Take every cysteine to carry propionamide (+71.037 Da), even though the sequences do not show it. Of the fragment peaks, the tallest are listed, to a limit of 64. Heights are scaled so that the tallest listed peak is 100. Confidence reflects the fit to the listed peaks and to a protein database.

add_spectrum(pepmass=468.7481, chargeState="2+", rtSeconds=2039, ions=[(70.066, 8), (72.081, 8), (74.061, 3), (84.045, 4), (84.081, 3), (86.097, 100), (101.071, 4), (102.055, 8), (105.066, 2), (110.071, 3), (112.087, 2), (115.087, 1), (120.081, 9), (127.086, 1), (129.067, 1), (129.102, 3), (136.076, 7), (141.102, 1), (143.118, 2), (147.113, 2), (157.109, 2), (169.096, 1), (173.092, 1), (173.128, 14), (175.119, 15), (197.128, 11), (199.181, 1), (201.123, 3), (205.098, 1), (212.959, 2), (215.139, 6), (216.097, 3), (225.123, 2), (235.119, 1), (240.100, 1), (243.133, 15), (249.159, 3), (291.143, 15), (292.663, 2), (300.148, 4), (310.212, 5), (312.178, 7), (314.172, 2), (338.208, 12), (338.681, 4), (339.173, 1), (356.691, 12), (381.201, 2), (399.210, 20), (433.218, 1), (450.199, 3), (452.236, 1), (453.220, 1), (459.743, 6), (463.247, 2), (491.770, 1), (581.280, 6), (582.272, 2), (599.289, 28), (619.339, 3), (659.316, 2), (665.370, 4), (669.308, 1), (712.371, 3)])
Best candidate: [-17.0265]-QLLEASHR 99%
Mods: cyclisation to pyroglutamate on the N-terminus
Chemical formula: C40H65N13O13
Mass error: -0.9 ppm
Explained intensity: 72%
Bonds covered: 5 of 7
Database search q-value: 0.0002
Order not shown by the fragments: Q1-L2, E4-A5
Peak assignments:
m/z 86.10: imm L/I
m/z 599.29: y_5
m/z 399.21: y_3
m/z 291.14: y_5-H2O++
m/z 243.13: int(LE)
m/z 175.12: y_1
m/z 338.21: b_3
m/z 356.69: y_6++
m/z 197.13: a_2
m/z 102.06: imm E
m/z 312.18: y_2
m/z 581.28: y_5-H2O
m/z 215.14: int(LE-CO)
m/z 459.74: precursor-H2O++
m/z 310.21: a_3
m/z 101.07: imm Q
m/z 300.15: y_5++
m/z 84.05: a_1
m/z 110.07: imm H
m/z 712.37: y_6
m/z 225.12: b_2
m/z 112.09: imm R-NH3
m/z 314.17: int(LEA)
m/z 381.20: y_3-H2O
m/z 157.11: y_1-H2O
m/z 452.24: y_4-H2O
m/z 453.22: y_4-NH3

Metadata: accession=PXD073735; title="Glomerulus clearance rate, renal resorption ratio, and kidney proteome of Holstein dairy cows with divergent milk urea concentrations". Taxonomy: Bos taurus. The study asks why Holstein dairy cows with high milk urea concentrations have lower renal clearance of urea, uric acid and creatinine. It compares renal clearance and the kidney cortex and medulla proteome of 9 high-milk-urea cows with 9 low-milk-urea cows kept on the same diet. Conditions of this sample: strain: German Holstein; material: kidney cortex and medulla; medium: total mixed ration, 15% crude protein. Protease for the digest: trypsin. The spectra were recorded on Q Exactive HF.